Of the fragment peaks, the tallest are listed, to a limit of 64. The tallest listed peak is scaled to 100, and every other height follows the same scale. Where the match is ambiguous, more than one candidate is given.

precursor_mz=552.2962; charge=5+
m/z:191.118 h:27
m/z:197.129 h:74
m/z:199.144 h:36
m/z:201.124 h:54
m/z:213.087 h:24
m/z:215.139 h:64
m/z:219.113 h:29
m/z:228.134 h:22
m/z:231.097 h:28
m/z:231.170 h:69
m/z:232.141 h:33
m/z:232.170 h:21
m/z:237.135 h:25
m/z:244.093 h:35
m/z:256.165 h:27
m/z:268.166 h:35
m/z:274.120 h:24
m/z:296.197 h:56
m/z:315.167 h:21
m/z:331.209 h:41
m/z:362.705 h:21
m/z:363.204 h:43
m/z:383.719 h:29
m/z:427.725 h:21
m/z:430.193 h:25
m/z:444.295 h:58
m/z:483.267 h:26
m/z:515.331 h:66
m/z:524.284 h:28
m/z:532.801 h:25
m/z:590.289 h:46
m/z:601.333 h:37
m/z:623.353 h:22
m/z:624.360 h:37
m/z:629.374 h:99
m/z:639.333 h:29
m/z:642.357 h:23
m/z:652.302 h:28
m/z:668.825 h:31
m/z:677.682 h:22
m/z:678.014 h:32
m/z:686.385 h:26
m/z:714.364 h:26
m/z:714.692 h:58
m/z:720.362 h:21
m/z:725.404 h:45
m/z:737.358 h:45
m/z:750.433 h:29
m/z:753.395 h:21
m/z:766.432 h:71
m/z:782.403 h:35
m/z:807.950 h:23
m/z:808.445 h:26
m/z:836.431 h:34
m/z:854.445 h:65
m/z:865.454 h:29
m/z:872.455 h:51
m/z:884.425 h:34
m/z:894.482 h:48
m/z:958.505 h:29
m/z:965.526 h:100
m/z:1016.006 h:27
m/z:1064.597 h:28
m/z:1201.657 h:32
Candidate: LTVVSVQDWDDKAVHVAQHNALVGR [high, 99%]
Mods: none; Elemental formula: C121H193N37O37; Theoretical neutral mass: 2756.4358 Da; Precursor mass error: +3.2 ppm; Intensity explained: 63%; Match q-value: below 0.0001; From protein: Fe-S cluster assembly protein SufD (sufD, A0ABY6I6X3); Protein positions: 182-206; Taxon: Streptomyces peucetius; Measured neutral mass: 2756.445 Da; Stretches of unproven order: L1-T2, A13-V14, G24-R25
Peak assignments:
197.13: b2-H2O
199.14: int. VV
201.12: int. TV
215.14: b2
228.13: int. VQ
232.14: y2
237.14: int. VH
244.09: int. QD
296.20: b3-H2O
315.17: int. SVQ
331.21: y3
383.72: y7++
430.19: int. SVQD
444.30: y4
483.27: y9++
515.33: y5
524.28: y10-NH3++
532.80: y10++
601.33: y11++
629.37: y6
639.33: y17+++
642.36: y12-NH3++
677.68: y18+++
678.01: y18+++ isotope
686.39: y13++
720.36: y19+++
750.43: y14++
753.40: y20+++
766.43: y7
782.40: y21+++
807.95: y15++
808.45: y15++ isotope
865.45: y16++
894.48: y8
958.51: y17++
965.53: y9
1016.01: y18++
1064.60: y10
1201.66: y11

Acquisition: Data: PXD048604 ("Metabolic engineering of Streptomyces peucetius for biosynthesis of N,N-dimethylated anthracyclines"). Sample source (organism): Streptomyces peucetius subsp. caesius. Proteolysis was carried out with trypsin. Note that the data were acquired on Q Exactive HF with HCD fragmentation.